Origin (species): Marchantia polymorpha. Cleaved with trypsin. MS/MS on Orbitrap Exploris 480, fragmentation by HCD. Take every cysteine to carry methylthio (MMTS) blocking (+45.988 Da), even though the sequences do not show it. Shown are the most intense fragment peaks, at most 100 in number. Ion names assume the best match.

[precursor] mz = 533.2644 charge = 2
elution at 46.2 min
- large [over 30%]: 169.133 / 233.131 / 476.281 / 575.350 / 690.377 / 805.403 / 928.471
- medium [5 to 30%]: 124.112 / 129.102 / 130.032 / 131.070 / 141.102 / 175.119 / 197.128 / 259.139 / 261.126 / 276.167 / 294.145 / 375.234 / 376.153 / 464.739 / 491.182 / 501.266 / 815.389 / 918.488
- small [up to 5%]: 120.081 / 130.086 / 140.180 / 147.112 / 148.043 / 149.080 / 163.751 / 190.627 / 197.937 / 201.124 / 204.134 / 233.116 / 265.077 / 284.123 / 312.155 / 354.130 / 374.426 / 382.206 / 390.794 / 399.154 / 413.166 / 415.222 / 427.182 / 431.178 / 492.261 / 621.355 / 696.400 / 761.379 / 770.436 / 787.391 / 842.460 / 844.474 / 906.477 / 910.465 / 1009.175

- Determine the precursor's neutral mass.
  A neutral mass of 1064.514 Da follows from (m/z − 1.00728) × 2.

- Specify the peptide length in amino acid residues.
  The peptide is 9 residues long.

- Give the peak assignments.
  y1 175.119, b2-CH4SO 197.128, int. VT 201.124, a2 233.131, y2-NH3 259.139, b2 261.126, y2 276.167, b3-CH4SO 312.155, y3 375.234, b3 376.153, b4-CH4SO 427.182, int. DDVT 431.178, y4 476.281, b4 491.182, prec-CH4SO^2 501.266, y5 575.350, y6 690.377, y7-H2O 787.391, y7 805.403, y8 918.488

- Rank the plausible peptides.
  M(+15.99)LDDVTVTR
Chance of being right: 99%
Lower-ranked matches: n/a